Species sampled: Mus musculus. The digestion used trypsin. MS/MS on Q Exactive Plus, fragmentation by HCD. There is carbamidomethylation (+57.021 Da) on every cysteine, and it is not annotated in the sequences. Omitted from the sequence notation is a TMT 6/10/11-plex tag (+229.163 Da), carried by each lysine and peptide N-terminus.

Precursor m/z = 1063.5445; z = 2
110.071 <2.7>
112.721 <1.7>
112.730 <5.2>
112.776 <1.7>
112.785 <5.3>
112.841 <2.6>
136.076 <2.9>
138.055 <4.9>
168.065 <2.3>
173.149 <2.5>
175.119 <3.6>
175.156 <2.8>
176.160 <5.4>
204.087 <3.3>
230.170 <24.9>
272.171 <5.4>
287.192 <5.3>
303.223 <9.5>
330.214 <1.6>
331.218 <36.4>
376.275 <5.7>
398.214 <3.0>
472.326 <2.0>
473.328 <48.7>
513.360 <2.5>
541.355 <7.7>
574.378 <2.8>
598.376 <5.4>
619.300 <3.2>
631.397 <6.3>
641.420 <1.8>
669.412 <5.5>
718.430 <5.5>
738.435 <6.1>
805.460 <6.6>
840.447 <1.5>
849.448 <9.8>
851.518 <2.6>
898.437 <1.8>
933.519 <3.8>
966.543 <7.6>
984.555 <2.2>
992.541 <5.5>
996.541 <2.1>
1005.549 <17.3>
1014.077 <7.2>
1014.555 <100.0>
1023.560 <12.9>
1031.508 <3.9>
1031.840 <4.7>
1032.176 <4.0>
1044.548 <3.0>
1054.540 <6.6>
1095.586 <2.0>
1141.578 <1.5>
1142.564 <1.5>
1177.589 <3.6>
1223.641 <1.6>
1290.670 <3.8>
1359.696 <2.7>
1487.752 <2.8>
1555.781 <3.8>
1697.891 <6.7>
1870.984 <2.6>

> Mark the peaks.
376.275 -> y1, 473.328 -> y2, 574.378 -> y3, 631.397 -> y4, 718.430 -> y5, 805.460 -> y6, 933.519 -> y7, 1177.589 -> y9, 1290.670 -> y10, 898.437 -> y15(2+), 331.218 -> b1, 541.355 -> b3, 598.376 -> b4, 669.412 -> b5, 1044.548 -> y8-H2O, 1359.696 -> y11-H3PO4, 1487.752 -> y13-H3PO4, 1697.891 -> y15-H3PO4, 849.448 -> y15-H3PO4(2+), 738.435 -> b6-H3PO4, 851.518 -> b7-H3PO4, 966.543 -> b8-H3PO4, 1095.586 -> b9-H3PO4, 1223.641 -> b10-H3PO4, 1555.781 -> b14-H3PO4, 303.223 -> a1, 513.360 -> a3, 641.420 -> a5, 1014.555 -> prec-H3PO4(2+), 1054.540 -> prec-H2O(2+), 230.170 -> tag ion

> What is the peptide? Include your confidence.
TPLGAS(+79.97)LDEQSSGTPK
Match confidence: near certain, 99%

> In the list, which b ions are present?
b1, b3, b4 and b5.

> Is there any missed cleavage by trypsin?
No missed cleavages.

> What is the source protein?
Protein ITPRID2 (Itprid2, Q922B9), residues 85 to 100.

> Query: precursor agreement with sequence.
The mass error is +1.6 ppm, as the calculated m/z is 1063.5428.